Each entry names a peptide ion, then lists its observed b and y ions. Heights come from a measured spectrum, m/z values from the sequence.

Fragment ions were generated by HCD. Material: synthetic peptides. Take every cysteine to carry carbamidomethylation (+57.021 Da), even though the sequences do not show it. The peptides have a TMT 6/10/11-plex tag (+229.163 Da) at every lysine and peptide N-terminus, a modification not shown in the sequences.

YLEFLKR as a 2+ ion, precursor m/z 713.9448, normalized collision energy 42
175.12 999 y1
393.23 999 b1
396.77 130 y4^2
461.29 40 y5^2
506.32 440 b2
532.38 110 y2
626.89 110 b6^2
635.36 979 b3
645.46 60 y3
782.43 569 b4
792.53 290 y4
895.51 270 b5
921.57 140 y5
1034.66 200 y6

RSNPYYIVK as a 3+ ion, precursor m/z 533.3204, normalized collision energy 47
193.64 80 b1^2
237.16 60 b2^2
294.18 280 b3^2
342.70 460 b4^2
376.28 999 y1
386.27 90 b1
424.23 270 b5^2
473.30 60 b2
475.34 559 y2
505.77 150 b6^2
562.31 30 b7^2
587.35 190 b3
588.43 210 y3
684.40 40 b4
751.49 130 y4
847.46 110 b5
1010.53 40 b6

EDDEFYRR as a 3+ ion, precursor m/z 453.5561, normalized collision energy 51
175.12 999 y1
247.65 20 y3^2
321.18 30 y4^2
331.22 240 y2
359.21 300 b1
385.70 40 y5^2
443.21 30 y6^2
474.24 509 b2
494.28 20 y3
589.27 549 b3
718.31 50 b4

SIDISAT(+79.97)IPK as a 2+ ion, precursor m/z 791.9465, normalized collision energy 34
317.20 140 b1
376.28 170 y1
430.29 110 b2
473.33 999 y2
545.31 500 b3
586.41 140 y3
658.40 140 b4
745.43 120 b5
816.47 70 b6
1038.58 10 y7

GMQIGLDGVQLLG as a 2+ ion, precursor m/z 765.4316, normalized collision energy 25
189.12 147 y2
302.21 147 y3
418.23 59 b2
430.27 147 y4
546.29 264 b3
659.37 500 b4
716.40 264 b5
829.48 500 b6
944.51 411 b7
1001.53 999 b8
1100.60 852 b9
1228.66 646 b10
1341.74 147 b11

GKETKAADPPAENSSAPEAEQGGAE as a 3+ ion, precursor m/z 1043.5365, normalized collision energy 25
333.14 20 y4
461.20 50 y5
590.24 20 y6
661.28 20 y7
687.44 30 b7^2
744.95 999 b8^2
793.48 10 b9^2
877.52 20 b11^2
887.37 150 y9
942.05 20 b12^2
958.41 20 y10
999.07 20 b13^2
1042.58 20 b14^2
1086.10 40 b15^2
1121.62 230 b16^2
1234.67 20 b18^2
1270.18 20 b19^2
1334.71 30 b20^2
1398.73 10 b21^2
1488.90 20 b8
1640.70 30 y17

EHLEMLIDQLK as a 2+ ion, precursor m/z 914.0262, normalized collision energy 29
359.21 569 b1
376.28 689 y1
489.36 220 y2
491.77 30 b6^2
496.27 500 b2
609.36 370 b3
617.42 999 y3
669.85 30 b9^2
732.45 420 y4
734.92 210 y10^2
738.40 440 b4
845.53 330 y5
869.44 290 b5
958.61 200 y6
982.52 260 b6
1089.65 190 y7
1095.61 170 b7
1210.63 390 b8
1218.70 180 y8
1331.78 100 y9
1338.69 40 b9
1451.78 60 b10

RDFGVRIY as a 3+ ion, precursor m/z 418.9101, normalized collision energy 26
182.08 424 y1
193.64 106 b1^2
251.15 999 b2^2
295.17 61 y2
324.69 91 b3^2
353.20 121 b4^2
402.73 166 b5^2
451.27 303 y3
480.78 91 b6^2
550.33 379 y4
607.36 863 y5
754.42 741 y6
869.45 91 y7

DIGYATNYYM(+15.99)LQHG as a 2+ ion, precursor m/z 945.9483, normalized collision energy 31
213.10 999 y2
341.16 160 y3
345.20 300 b1
454.24 120 y4
458.28 190 b2
515.30 110 b3
601.28 80 y5
678.37 270 b4
749.40 300 b5
764.34 40 y6
850.45 180 b6
908.43 60 b13^2
964.49 480 b7
1127.56 460 b8
1142.49 30 y9
1290.62 330 b9
1437.66 140 b10
1550.74 100 b11
1678.80 60 b12